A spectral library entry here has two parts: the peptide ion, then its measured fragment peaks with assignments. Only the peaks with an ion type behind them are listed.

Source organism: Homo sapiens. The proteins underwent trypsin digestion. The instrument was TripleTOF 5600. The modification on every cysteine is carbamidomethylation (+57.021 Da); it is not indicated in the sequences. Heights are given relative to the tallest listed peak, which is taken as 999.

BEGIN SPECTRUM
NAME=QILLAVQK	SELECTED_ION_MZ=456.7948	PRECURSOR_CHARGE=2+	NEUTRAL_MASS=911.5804
#m/z (Th)	Rel. Int.	Ion
447.797	999	prec-H2O 2+
671.436	751	y6
445.276	539	y4
86.098	370	Imm-L/I
374.235	351	y3
214.155	331	a2
338.207	300	b3-NH3
258.147	291	y2-NH3
448.279	267	prec-NH3 2+
558.367	240	y5
521.353	214	b5-H2O
275.172	211	y2
147.114	159	y1
225.121	132	b2-NH3
242.150	132	b2
337.222	132	b3-H2O
620.404	132	b6-H2O
END SPECTRUM
Chance of being right: 99%

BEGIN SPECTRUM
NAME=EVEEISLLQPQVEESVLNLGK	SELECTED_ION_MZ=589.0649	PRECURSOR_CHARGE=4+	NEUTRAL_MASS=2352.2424
#m/z (Th)	Rel. Int.	Ion
544.335	999	y5
86.095	852	Imm-L/I
669.306	791	b6-H2O
201.121	707	a2
229.116	599	b2
340.152	495	b3-H2O
656.855	495	y12 2+
782.391	477	b7-H2O
431.255	450	y4
317.220	347	y3
204.135	346	y2
643.413	346	y6
859.498	346	y8
648.344	323	y12-NH3 2+
989.545	310	y18-H2O 2+
687.327	297	b6
711.879	247	y13-H2O 2+
913.487	211	b8
800.401	199	b7
186.123	198	y2-H2O
372.177	198	int EEI
414.230	198	y4-NH3
END SPECTRUM
Chance of being right: 98%